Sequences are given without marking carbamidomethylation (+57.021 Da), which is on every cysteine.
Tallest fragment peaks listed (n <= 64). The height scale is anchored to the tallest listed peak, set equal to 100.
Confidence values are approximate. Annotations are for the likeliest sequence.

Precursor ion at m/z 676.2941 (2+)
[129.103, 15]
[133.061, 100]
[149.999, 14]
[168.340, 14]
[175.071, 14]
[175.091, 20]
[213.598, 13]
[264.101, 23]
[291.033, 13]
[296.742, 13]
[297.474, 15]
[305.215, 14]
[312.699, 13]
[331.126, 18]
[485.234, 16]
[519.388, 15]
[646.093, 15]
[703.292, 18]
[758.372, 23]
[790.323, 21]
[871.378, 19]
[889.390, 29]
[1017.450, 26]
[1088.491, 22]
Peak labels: 133.061 -> y1, 889.390 -> b9, 1017.450 -> b10, 264.101 -> y2, 1088.491 -> b11, 790.323 -> b8, 871.378 -> b9-H2O, 331.126 -> b4, 703.292 -> b7, 175.071 -> a2
Candidate peptides:
#1 DSGADKESVQAMN, probability 99%
PTMs: none; Elemental formula: C52H86N16O24S; Theoretical neutral mass: 1350.5722 Da; Error: +1.1 ppm; Matched intensity: 58%; Backbone bonds with an ion: 7 of 12; From protein: LOW QUALITY PROTEIN: baculoviral IAP repeat-containing protein 6-like (LOC113492500, A0A7E5VBV7); Location: 461-473; Species: Trichoplusia ni; Measured neutral mass: 1350.574 Da; Stretches of unproven order: D1-A4, D5-E7

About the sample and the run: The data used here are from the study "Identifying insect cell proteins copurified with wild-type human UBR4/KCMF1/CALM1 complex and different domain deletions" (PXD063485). Material from Trichoplusia ni was analysed. Experimental condition: strain: High Five cells; material: purified recombinant human UBR4/KCMF1/CALM1 complex with copurified insect proteins; extract: HisTrap affinity and size-exclusion purification. The protease used was Asp-N. Instrument: Orbitrap Exploris 480, HCD.